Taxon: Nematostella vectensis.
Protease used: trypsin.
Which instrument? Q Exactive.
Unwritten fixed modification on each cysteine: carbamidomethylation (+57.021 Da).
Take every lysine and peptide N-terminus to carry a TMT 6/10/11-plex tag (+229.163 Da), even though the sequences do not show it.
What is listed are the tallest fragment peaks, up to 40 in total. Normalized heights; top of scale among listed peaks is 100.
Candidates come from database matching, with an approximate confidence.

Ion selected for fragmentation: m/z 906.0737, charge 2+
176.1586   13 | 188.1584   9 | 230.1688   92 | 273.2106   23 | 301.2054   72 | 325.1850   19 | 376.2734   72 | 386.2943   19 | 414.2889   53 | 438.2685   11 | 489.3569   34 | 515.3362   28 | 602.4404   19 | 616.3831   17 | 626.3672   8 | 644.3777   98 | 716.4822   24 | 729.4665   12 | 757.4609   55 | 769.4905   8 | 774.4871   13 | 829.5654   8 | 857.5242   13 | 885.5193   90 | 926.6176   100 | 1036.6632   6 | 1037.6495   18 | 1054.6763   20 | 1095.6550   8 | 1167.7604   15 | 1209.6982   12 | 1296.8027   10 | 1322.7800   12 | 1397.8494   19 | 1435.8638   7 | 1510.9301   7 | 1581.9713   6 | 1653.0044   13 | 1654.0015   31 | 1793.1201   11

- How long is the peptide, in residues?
  Number of residues: 12.

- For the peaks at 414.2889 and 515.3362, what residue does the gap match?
  For a gap of 101.0473, the match is threonine (T), with residue mass 101.0477.

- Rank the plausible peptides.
  AITEIQPLNLLK
Conf.: 99%

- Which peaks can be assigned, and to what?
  {"y6": 926.6176, "b4": 644.3777, "cleaved tag": 230.1688, "b6": 885.5193, "y1": 376.2734, "b1": 301.2054, "b5": 757.4609, "b2": 414.2889, "y2": 489.3569, "b3": 515.3362, "y4": 716.4822, "a1": 273.2106, "y7": 1054.6763, "y10": 1397.8494, "y3": 602.4404, "internal-PLN": 325.1850, "a2": 386.2943, "y7-NH3": 1037.6495, "a4": 616.3831, "y8": 1167.7604, "a6": 857.5242, "a5": 729.4665, "b10": 1322.7800, "b9": 1209.6982, "internal-PLNL": 438.2685, "y9": 1296.8027, "b4-H2O": 626.3672, "y5": 829.5654, "b8": 1095.6550, "y11": 1510.9301, "b11": 1435.8638}

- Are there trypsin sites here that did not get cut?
  Missed cleavages: none.

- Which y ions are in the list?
  y1, y2, y3, y4, y5, y6, y7, y8, y9, y10 and y11.

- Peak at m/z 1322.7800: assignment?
  Peak m/z 1322.7800 -> b10: the first 10 residues (AITEIQPLNL), charge 1+.

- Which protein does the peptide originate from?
  Serine/threonine protein phosphatase 2A regulatory subunit (NEMVEDRAFT_v1g159439, A7RJB0), residues 53 to 64.